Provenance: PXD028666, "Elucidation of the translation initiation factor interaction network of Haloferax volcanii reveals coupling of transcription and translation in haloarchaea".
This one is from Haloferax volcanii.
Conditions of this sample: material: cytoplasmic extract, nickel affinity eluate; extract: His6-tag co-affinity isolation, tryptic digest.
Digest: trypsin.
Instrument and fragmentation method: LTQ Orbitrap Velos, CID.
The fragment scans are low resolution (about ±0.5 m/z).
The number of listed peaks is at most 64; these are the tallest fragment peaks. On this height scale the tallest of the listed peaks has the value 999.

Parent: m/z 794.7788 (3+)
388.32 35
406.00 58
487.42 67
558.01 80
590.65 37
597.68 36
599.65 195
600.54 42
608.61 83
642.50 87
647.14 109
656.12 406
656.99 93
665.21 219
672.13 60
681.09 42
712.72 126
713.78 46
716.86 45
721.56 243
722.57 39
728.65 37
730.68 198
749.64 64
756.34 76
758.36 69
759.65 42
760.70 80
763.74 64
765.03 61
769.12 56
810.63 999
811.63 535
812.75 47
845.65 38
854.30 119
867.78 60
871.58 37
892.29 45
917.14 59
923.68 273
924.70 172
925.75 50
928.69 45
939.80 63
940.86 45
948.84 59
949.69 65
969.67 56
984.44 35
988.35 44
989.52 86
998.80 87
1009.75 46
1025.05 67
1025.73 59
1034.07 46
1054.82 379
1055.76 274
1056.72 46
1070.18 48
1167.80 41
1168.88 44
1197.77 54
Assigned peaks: 388.32 -> y4 | 487.42 -> y5 | 810.63 -> y8 | 923.68 -> y9 | 1054.82 -> y10 | 1167.80 -> y11 | 758.36 -> b7 | 871.58 -> b8 | 928.69 -> b9 | 558.01 -> b11^2+ | 608.61 -> b12^2+ | 665.21 -> b13^2+ | 730.68 -> b14^2+ | 892.29 -> b17^2+ | 948.84 -> b18^2+ | 642.50 -> b6-NH3 | 599.65 -> b12-H2O^2+ | 656.12 -> b13-H2O^2+ | 721.56 -> b14-H2O^2+ | 989.52 -> b19-H2O^2+ or b19-NH3^2+ | 811.63 -> y8 iso1 | 924.70 -> y9 iso1 | 1055.76 -> y10 iso1
Best match: DARNTTVLGDATIMLPLLVAAAR
Estimated confidence: 99%
Mods: none
Molecular formula: C103H180N30O32S
Calculated mass: 2381.3101 Da
Intensity explained: 66%
Bonds covered: 11 of 22
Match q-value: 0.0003
Observed mass: 2381.315 Da